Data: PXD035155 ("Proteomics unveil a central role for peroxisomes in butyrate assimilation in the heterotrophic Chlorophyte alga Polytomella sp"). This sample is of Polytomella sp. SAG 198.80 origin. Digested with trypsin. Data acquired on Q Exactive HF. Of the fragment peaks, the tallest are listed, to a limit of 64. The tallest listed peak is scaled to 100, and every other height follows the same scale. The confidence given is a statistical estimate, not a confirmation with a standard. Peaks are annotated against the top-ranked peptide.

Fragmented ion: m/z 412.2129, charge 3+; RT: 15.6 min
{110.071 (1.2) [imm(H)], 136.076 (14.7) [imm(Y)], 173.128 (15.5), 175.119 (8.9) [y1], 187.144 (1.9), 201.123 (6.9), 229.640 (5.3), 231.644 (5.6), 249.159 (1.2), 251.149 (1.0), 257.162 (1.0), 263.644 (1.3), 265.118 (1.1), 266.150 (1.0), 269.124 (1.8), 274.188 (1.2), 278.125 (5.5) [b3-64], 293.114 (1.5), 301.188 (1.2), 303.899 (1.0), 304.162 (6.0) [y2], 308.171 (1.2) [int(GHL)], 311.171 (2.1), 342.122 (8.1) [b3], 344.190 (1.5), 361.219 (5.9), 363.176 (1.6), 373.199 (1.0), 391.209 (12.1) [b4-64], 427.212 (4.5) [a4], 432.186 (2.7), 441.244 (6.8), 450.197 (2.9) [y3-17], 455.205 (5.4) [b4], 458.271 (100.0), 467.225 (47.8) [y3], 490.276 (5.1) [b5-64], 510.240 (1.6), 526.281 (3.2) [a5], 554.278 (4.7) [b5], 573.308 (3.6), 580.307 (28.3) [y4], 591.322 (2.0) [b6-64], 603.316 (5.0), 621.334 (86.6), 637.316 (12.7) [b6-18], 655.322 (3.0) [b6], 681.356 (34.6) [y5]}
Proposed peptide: M[Oxidation]GHLVTLYER (99%)
Elemental formula: C54H87N15O16S
Calculated mass: 1233.6176 Da
Mass error: -0.6 ppm
Measured neutral mass: 1233.617 Da
Order taken from the database: M1-H3